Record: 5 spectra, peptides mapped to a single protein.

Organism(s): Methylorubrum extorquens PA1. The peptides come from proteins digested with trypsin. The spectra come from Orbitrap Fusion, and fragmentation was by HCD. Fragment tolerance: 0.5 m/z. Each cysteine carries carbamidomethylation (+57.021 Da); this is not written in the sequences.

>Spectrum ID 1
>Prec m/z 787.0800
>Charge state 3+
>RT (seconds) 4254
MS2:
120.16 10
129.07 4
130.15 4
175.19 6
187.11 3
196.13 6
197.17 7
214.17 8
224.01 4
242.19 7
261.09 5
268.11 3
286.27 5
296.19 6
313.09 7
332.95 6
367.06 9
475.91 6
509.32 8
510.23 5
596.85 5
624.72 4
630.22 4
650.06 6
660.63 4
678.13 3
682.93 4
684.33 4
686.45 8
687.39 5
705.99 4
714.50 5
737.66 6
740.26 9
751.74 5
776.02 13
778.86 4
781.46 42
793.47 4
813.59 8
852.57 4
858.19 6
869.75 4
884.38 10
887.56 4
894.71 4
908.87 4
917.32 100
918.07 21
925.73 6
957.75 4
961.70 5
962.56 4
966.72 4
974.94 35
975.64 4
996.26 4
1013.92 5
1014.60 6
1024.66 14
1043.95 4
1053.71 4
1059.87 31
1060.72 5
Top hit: QIAVDPYAENRDTGSLILIDR (prob. 99%)
Ion assignments:
y1+ 175.19
a2+ 214.17
b2+ 242.19
b3+ 313.09
b5-H2O+ 509.32
precursor-H2O+++ 781.46
y16++ 917.32
y17++ 974.94
y19++ 1059.87

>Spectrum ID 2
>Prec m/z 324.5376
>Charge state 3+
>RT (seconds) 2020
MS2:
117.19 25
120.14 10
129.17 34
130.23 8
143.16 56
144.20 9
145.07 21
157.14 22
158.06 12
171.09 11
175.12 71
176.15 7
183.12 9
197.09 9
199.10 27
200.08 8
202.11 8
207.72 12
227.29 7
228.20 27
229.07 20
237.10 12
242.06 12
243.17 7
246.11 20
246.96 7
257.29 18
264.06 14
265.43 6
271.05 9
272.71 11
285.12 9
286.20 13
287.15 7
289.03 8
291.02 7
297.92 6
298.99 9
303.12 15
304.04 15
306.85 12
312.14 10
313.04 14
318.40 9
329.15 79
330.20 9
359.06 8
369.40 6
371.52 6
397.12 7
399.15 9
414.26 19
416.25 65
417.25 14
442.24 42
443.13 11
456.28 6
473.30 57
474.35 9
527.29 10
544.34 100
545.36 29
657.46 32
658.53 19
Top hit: SGGLLAGLKR (prob. 99%)
Ion assignments:
b2+ 145.07
y1-H2O+ 157.14
y1+ 175.12
b3+ 202.11
y5++ 272.71
y2-NH3+ 286.20
y2+ 303.12
y6++ 329.15
y8++ 414.26
y3+ 416.25
y3+ M+1 417.25
y4-NH3+ 456.28
y4+ 473.30
y4+ M+1 474.35
y5+ 544.34
y5+ M+1 545.36
y6+ 657.46

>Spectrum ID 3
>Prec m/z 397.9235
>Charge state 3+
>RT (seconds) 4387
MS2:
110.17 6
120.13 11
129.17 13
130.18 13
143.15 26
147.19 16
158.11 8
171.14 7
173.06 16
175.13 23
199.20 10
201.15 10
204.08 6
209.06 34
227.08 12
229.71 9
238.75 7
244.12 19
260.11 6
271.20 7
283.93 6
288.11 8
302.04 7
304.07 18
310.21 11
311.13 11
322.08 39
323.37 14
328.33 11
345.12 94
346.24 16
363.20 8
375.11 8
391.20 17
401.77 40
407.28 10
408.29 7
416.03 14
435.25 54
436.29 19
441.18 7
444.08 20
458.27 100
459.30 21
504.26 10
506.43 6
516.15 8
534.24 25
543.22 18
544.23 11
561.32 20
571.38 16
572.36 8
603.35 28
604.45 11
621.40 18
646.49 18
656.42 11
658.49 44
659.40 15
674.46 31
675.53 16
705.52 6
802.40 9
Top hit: HALLVSLLGIR (prob. 99%)
Ion assignments:
y1-NH3+ 158.11
y3++ 173.06
y1+ 175.13
b2+ 209.06
y4++ 229.71
y2-NH3+ 271.20
y2+ 288.11
b3+ 322.08
y3+ 345.12
a4+ 407.28
b4+ 435.25
b4+ M+1 436.29
y4-NH3+ 441.18
y4+ 458.27
y4+ M+1 459.30
b5+ 534.24
y5+ 571.38
y5+ M+1 572.36
b6-H2O+ 603.35
b6-H2O+ M+1 604.45
b6+ 621.40
y6+ 658.49
y6+ M+1 659.40

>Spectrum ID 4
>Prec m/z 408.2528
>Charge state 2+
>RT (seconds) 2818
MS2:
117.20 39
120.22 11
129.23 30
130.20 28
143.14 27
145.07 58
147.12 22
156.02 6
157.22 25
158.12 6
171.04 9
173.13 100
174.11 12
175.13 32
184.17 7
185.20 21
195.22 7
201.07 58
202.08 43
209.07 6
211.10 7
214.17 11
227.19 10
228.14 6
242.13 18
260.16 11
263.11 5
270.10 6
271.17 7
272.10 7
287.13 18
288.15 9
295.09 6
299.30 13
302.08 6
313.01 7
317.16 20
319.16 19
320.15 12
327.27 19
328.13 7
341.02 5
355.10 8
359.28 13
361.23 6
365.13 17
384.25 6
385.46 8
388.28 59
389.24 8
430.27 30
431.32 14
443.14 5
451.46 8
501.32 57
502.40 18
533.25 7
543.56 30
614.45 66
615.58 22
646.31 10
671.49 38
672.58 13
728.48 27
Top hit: SGGLLAGLK (prob. 99%)
Ion assignments:
a2+ 117.20
b2+ 145.07
y1+ 147.12
b3-H2O+ 184.17
y2+ 260.16
y3+ 317.16
y4+ 388.28
y4+ M+1 389.24
y5+ 501.32
y5+ M+1 502.40
y6+ 614.45
y6+ M+1 615.58
y7+ 671.49
y7+ M+1 672.58
y8+ 728.48

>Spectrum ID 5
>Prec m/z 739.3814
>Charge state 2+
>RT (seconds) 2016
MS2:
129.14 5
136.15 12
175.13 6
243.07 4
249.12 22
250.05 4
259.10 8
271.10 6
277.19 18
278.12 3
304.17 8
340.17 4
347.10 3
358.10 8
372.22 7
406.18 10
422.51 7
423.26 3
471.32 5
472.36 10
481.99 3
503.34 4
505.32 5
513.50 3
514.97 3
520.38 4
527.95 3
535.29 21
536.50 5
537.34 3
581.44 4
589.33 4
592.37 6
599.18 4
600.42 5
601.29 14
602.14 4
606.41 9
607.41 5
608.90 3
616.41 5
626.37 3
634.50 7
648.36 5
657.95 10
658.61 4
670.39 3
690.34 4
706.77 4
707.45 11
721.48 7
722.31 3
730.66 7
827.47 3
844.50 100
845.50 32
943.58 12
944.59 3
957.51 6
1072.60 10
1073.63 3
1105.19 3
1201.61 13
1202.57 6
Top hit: YLEEVPVKSEER (prob. 99%)
Ion assignments:
y1+ 175.13
a2+ 249.12
b2-H2O+ 259.10
b2+ 277.19
y2+ 304.17
b3+ 406.18
y8++ 472.36
y4-NH3+ 503.34
y4+ 520.38
b4+ 535.29
y10++ 601.29
a5+ 606.41
b5-H2O+ 616.41
y5+ 648.36
y11++ 657.95
y7-NH3+ 827.47
y7+ 844.50
y7+ M+1 845.50
y8+ 943.58
y8+ M+1 944.59
y9+ 1072.60
y9+ M+1 1073.63
y10+ 1201.61
y10+ M+1 1202.57

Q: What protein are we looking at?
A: Sulfate adenylyltransferase subunit 1 (cysN, A9W4X1).

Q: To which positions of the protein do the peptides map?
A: HALLVSLLGIR (148-158), YLEEVPVKSEER (227-238), QIAVDPYAENRDTGSLILIDR (399-419), SGGLLAGLK (456-464), SGGLLAGLKR (456-465).

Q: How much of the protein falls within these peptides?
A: The peptides cover 54 of the 469 residues, i.e. 12%.